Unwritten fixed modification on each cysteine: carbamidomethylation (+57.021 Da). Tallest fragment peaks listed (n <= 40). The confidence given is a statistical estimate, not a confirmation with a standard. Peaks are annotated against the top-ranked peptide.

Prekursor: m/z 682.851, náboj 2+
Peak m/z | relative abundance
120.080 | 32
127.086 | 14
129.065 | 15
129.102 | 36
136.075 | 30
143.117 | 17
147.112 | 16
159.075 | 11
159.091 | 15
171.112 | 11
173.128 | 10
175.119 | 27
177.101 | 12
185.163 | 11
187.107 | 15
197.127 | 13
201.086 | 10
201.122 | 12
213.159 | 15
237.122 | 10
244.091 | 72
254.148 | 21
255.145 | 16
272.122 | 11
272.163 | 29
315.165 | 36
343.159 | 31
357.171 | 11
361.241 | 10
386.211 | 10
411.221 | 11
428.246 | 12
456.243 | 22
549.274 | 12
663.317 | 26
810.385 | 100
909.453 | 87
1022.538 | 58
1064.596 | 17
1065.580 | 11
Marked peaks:
175.119,y1
386.211,y3
549.274,y4
663.317,y5
810.385,y6
909.453,y7
1022.538,y8
129.065,b2
244.091,b3
343.159,b4
456.243,b5
255.145,y2-17
315.165,a4
428.246,a5
185.163,int. VL-28
213.159,int. VL
272.122,int. GDV
120.080,imm F
136.075,imm Y
Putative peptide: AGDVLVFNYNPR, probability 0.99
Modified residues: none
Molecular formula: C62H93N17O18
Explained intensity: 67%
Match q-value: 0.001
Measured neutral mass: 1363.687 Da

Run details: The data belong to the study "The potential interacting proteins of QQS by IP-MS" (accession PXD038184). The sample was prepared from Arabidopsis thaliana. The sample: material: anthers; time: flower stage 12-15; extract: immunoprecipitate. enzyme=trypsin. The instrument in this experiment was LTQ; ions were fragmented by HCD.